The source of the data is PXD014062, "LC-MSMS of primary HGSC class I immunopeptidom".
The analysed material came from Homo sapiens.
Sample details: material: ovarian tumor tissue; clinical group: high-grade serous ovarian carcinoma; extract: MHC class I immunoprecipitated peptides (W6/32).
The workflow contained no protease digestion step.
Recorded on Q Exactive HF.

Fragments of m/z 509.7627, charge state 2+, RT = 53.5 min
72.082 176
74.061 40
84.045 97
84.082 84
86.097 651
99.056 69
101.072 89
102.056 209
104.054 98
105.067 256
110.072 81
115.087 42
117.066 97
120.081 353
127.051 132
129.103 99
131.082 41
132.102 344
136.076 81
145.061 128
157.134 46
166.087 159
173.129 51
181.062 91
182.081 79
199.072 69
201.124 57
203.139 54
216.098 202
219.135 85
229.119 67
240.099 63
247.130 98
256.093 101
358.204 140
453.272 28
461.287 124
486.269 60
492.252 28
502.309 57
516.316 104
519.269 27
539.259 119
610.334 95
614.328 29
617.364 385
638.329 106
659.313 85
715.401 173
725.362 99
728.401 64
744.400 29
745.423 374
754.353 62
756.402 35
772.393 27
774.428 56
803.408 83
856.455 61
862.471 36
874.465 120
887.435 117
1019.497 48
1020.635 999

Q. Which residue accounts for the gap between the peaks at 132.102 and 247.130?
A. Difference 115.028, in line with aspartate (D) (residue mass 115.027).

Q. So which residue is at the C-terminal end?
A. L/I (leucine or isoleucine).

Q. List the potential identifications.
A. GSEQTRLDL
ID confidence: confident, 99%
Alternative assignments: none in contention

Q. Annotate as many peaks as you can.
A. 132.10 [y1], 247.13 [y2], 516.32 [y4], 617.36 [y5], 745.42 [y6], 874.47 [y7], 145.06 [b2], 659.31 [b6], 772.39 [b7], 229.12 [y2-H2O], 728.40 [y6-NH3], 856.46 [y7-H2O], 127.05 [b2-H2O], 256.09 [b3-H2O], 117.07 [a2], 744.40 [a7], 486.27 [TRLD internal], 74.06 [Imm-T], 84.05 [Imm-E-H2O], 86.10 [Imm-L/I], 101.07 [Imm-Q], 102.06 [Imm-E]

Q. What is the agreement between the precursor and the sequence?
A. Compared with the calculated m/z (509.7618), the error amounts to +1.7 ppm.

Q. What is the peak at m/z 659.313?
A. At m/z 659.313 the ion is b6, which denotes the first 6 residues (GSEQTR), charge 1+.